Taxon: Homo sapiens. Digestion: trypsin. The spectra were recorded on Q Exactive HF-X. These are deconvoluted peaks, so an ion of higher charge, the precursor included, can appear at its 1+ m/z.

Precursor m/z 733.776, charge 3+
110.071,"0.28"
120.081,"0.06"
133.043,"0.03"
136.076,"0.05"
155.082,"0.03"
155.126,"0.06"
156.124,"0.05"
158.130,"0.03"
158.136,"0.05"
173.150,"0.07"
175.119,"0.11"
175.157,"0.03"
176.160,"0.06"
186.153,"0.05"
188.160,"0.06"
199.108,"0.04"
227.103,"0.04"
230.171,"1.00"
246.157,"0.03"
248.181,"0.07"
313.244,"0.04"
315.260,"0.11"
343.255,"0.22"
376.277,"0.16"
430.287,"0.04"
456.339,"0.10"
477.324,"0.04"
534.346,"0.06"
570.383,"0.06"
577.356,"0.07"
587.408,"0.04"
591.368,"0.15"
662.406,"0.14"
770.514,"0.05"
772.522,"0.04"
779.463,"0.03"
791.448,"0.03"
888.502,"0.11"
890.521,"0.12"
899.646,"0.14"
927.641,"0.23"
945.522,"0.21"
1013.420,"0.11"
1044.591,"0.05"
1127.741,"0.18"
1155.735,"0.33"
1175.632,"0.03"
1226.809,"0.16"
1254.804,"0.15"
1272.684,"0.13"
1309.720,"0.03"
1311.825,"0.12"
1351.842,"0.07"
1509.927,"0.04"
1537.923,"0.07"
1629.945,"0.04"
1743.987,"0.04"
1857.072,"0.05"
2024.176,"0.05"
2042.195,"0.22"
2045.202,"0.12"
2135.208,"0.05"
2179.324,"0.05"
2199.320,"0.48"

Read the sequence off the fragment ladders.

The precursor at m/z 733.776 with charge 3+ has a neutral mass of 2198.306 Da.

Stepping through the y ions from the C-terminus, beginning from water plus a proton (19.018):
y1 376.277: +357.259 = K(+229.16)
y2 477.324: +101.047 = T
y3 534.346: +57.022 = G
y4 591.368: +57.022 = G
y5 662.406: +71.038 = A
y6 791.448: +129.042 = E
y7 888.502: +97.054 = P
y8 945.522: +57.020 = G
y9 1044.591: +99.069 = V
y10 1175.632: +131.041 = M
y11 1272.684: +97.052 = P
y12 1629.945: +357.261 = K(+229.16)
y13 1743.987: +114.042 = N
y14 1857.072: +113.085 = L/I
From the final y ion to the whole peptide (MH+): 342.24 = L/I with the terminal +229.16

b fragments, read from the N-terminus, starting with one proton (1.007):
b1 343.255: +342.248 = L/I with the terminal +229.16
b2 456.339: +113.084 = L/I
b3 570.383: +114.044 = N
b4 927.641: +357.258 = K(+229.16)
b6 1155.735: +228.094 = possibly D + L/I, or E + V, or M + P, or N + N (order not shown)
b7 1254.804: +99.069 = V
b8 1311.825: +57.021 = G
b10 1537.923: +226.098 = possibly E + P (order not shown)

[TMT6plex]-LINK[TMT6plex]PMVGPEAGGTK[TMT6plex], calculated mass 2198.307 Da, is the peptide that was matched. The mass differences alone cannot distinguish L from I.

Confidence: near certain, 99%
Assigned peaks:
  230.171 cleaved tag
  315.260 a1
  343.255 b1
  376.277 y1
  456.339 b2
  477.324 y2
  534.346 y3
  570.383 b3
  591.368 y4
  662.406 y5
  791.448 y6
  888.502 y7
  899.646 a4
  927.641 b4
  945.522 y8
  1044.591 y9
  1127.741 a6
  1155.735 b6
  1175.632 y10
  1226.809 a7
  1254.804 b7
  1272.684 y11
  1311.825 b8
  1509.927 a10
  1537.923 b10
  1629.945 y12
  1743.987 y13
  1857.072 y14
  2199.320 p